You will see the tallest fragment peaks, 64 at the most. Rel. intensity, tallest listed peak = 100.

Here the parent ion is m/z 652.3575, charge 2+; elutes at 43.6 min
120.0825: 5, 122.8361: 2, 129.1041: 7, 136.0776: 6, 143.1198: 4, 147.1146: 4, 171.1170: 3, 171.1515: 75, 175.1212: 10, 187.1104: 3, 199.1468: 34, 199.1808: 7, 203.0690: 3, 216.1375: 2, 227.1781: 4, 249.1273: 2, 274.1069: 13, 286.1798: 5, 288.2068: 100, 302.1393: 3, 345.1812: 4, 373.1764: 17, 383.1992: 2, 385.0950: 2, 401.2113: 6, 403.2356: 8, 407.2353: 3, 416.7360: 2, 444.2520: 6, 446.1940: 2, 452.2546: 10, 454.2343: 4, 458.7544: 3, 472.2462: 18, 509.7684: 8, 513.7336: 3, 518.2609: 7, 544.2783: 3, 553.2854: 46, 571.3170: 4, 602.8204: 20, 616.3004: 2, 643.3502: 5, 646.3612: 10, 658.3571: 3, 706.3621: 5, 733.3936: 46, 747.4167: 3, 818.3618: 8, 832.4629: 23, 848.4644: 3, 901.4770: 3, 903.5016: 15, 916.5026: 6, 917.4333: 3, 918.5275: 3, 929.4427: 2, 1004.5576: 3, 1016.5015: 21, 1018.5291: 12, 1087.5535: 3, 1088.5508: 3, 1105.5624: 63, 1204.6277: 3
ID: VVSDAVSKDDLR
Reliability: secure
Close rivals: none close
Mods: none | Mass error: +17.2 ppm | Cleavages seen: 11 of 11 | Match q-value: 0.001 | Organism: Carnobacterium maltaromaticum | Observed mass: 1302.700 Da | Specificity: one end was not made by the enzyme
Fragment ions:
120.0825: 5 ?, 122.8361: 2 ?, 129.1041: 7 ?, 136.0776: 6 ?, 143.1198: 4 int AV-CO, 147.1146: 4 ?, 171.1170: 3 int AV, 171.1515: 75 a2, 175.1212: 10 y1, 187.1104: 3 int VS, 199.1468: 34 b2, 199.1808: 7 ?, 203.0690: 3 int SD, 216.1375: 2 int SK, 227.1781: 4 ?, 249.1273: 2 ?, 274.1069: 13 int SDA, 286.1798: 5 b3, 288.2068: 100 y2, 302.1393: 3 int VSD, 345.1812: 4 ?, 373.1764: 17 int VSDA, 383.1992: 2 b4-H2O, 385.0950: 2 ?, 401.2113: 6 b4, 403.2356: 8 y3, 407.2353: 3 ?, 416.7360: 2 y7++, 444.2520: 6 a5, 446.1940: 2 int SKDD, 452.2546: 10 y8++, 454.2343: 4 b5-H2O, 458.7544: 3 ?, 472.2462: 18 b5, 509.7684: 8 y9++, 513.7336: 3 ?, 518.2609: 7 y4, 544.2783: 3 y10-H2O++, 553.2854: 46 y10++, 571.3170: 4 b6, 602.8204: 20 y11++, 616.3004: 2 ?, 643.3502: 5 precursor-H2O++, 646.3612: 10 y5, 658.3571: 3 ?, 706.3621: 5 ?, 733.3936: 46 y6, 747.4167: 3 ?, 818.3618: 8 ?, 832.4629: 23 y7, 848.4644: 3 ?, 901.4770: 3 b9, 903.5016: 15 y8, 916.5026: 6 ?, 917.4333: 3 ?, 918.5275: 3 ?, 929.4427: 2 ?, 1004.5576: 3 ?, 1016.5015: 21 b10, 1018.5291: 12 y9, 1087.5535: 3 y10-H2O, 1088.5508: 3 y10-H2O 13C, 1105.5624: 63 y10, 1204.6277: 3 y11

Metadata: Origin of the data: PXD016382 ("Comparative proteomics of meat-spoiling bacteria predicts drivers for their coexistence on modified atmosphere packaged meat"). The sample: material: bacterial cells; medium: meat simulation medium; time: exponential growth phase. Digestion protease: trypsin. The measurements used Q Exactive HF-X as the mass spectrometer and HCD for fragmentation.